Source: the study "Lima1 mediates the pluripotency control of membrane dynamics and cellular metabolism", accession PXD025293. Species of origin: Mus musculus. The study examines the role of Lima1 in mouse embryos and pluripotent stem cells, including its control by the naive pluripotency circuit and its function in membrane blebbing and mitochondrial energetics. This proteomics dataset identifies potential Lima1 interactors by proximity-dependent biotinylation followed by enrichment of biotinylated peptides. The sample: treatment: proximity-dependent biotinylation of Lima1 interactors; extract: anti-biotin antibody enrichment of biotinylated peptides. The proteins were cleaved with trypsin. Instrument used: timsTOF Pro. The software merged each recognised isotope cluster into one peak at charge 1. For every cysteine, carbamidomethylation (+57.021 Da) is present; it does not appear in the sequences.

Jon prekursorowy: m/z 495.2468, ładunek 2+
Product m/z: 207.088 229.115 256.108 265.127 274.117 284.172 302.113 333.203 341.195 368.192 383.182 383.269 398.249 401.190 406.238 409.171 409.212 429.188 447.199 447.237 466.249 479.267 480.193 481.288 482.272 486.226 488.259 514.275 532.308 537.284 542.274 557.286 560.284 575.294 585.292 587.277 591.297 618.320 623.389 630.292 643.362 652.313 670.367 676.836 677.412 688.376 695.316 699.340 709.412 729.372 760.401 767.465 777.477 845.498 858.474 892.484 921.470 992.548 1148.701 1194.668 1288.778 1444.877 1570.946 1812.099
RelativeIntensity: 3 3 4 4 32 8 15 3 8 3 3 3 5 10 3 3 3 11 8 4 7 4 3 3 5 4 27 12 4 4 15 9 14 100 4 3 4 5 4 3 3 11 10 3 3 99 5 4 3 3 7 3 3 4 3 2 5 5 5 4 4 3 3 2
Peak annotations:
mz,ion
284.172,y2 +HK
341.195,y3 +G
488.259,y4 +F
575.294,y5 +S
688.376,y6 +I
302.113,b2 +DW
557.286,y5-H2O
670.367,y6-H2O
274.117,a2
429.188,SFGH internal
What it could be:
1. DWISFGHK (prob. 0.99)
Chemical formula: C47H64N12O12 | Calculated monoisotopic mass: 988.4767 Da | Error: +2.4 ppm | Bond coverage: 5 of 7 | Measured neutral mass: 988.479 Da